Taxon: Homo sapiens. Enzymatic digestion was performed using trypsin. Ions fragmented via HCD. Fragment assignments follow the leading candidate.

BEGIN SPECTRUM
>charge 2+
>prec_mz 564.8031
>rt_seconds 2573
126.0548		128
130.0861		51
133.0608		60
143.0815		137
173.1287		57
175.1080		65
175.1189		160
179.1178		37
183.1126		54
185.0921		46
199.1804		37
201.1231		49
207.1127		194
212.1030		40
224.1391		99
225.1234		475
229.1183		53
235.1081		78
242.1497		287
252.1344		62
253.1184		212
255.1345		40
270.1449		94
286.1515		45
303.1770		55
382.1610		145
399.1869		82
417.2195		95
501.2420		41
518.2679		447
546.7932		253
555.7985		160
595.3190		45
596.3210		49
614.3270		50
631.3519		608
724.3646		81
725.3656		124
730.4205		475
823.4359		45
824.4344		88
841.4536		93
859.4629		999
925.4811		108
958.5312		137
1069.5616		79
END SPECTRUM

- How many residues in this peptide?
  The peptide has 9 residues.

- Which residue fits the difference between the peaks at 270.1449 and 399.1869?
  Gap of 129.0420 observed, consistent with residue mass 129.0426 for glutamate (E).

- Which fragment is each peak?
  175.12,y1
303.18,y2
417.22,y3
518.27,y4
631.35,y5
730.42,y6
859.46,y7
958.53,y8
270.14,b2
399.19,b3
286.15,y2-NH3
501.24,y4-NH3
614.33,y5-NH3
841.45,y7-H2O
252.13,b2-H2O
253.12,b2-NH3
382.16,b3-NH3
143.08,a1
242.15,a2
555.80,prec-H2O++
201.12,int(VE-CO)
229.12,int(VE)

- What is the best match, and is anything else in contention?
  [Acetyl]-QVEVLTNQR (prob. 0.99)

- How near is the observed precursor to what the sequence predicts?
  Using the theoretical m/z of 564.8040, one obtains an error of -1.6 ppm.

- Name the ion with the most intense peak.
  The ion y7 accounts for m/z 859.4629: the last 7 residues (EVLTNQR), charge 1+.